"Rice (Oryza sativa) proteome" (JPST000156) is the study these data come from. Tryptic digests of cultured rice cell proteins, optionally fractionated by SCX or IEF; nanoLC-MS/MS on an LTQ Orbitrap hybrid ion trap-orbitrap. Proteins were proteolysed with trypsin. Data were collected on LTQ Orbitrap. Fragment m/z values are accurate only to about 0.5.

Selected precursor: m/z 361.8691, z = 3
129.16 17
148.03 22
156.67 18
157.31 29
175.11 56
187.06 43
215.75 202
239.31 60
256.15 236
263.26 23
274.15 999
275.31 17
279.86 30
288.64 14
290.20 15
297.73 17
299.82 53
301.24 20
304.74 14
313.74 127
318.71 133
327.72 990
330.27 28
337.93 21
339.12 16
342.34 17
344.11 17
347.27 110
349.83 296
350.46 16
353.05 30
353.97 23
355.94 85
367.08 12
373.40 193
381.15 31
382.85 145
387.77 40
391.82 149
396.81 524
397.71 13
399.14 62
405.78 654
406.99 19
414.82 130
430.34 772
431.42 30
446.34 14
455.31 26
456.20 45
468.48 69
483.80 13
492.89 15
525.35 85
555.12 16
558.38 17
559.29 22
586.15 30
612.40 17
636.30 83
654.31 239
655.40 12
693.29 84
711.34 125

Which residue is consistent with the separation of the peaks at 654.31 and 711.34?
Between the peaks lies a gap of 57.03, matching glycine (G), for which the residue mass is 57.02.

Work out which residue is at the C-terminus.
Arginine (R).

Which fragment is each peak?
{"274.15": "y2", "327.72": "b6++", "430.34": "y4", "405.78": "b8++", "396.81": "b8-H2O++", "654.31": "b6", "256.15": "b2", "215.75": "y4++", "373.40": "y3", "318.71": "b6-H2O++", "414.82": "y8++", "711.34": "b7", "347.27": "b7-H2O++", "525.35": "b5", "693.29": "b7-H2O", "636.30": "b6-H2O", "175.11": "y1", "431.42": "y4 M+1", "455.31": "b9++", "263.26": "b5++", "559.29": "y5", "655.40": "b6 M+1"}

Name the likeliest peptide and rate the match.
VRPDGEGVVR (confidence 99%)